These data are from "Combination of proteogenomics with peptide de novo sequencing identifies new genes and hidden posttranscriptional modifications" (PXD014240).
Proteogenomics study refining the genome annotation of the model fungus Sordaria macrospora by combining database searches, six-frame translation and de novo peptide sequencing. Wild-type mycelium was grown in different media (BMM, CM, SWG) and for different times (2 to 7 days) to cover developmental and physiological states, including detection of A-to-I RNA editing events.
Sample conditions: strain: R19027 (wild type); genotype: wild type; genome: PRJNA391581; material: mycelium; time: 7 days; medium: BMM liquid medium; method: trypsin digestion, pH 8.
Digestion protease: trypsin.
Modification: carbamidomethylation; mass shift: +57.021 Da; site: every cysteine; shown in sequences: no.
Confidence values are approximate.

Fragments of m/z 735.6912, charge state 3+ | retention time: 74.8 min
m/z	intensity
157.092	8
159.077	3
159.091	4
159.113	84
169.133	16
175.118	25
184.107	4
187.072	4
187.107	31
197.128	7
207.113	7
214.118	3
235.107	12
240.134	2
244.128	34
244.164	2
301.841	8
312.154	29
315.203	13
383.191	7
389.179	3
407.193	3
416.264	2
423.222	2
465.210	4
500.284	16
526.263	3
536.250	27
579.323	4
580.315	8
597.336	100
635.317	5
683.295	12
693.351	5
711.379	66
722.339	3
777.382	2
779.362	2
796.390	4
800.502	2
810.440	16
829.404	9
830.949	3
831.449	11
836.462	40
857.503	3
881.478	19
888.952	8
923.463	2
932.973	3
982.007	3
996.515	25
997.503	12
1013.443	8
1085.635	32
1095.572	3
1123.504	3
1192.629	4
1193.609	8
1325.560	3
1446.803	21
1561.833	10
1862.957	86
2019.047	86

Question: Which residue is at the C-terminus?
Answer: Arginine [R].

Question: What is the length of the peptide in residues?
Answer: Number of residues: 20.

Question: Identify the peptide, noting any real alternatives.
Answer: FSYGVELGCPVDAVNPPLDR
ID confidence: very high
Other contenders: -

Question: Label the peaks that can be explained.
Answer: 175.118 -> y1; 207.113 -> a2; 235.107 -> b2; 312.154 -> internal-PVD; 383.191 -> internal-PVDA; 407.193 -> internal-SYGV; 423.222 -> internal-PPLD; 500.284 -> y4; 536.250 -> b5-18; 579.323 -> y5-18; 580.315 -> y5-17; 597.336 -> y5; 683.295 -> b6; 711.379 -> y6; 796.390 -> b7; 810.440 -> y7; 881.478 -> y8; 996.515 -> y9; 1013.443 -> b9; 1095.572 -> y10; 1192.629 -> y11

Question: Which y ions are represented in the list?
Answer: y1, y4, y5, y6, y7, y8, y9, y10 and y11.

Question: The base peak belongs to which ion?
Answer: Assignment for m/z 597.336: y5, i.e. the last 5 residues (PPLDR), charge 1+.

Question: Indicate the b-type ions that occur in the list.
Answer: b2, b6, b7 and b9.

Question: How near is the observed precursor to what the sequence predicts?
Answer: Theoretical m/z = 735.6930, thus error = -2.5 ppm.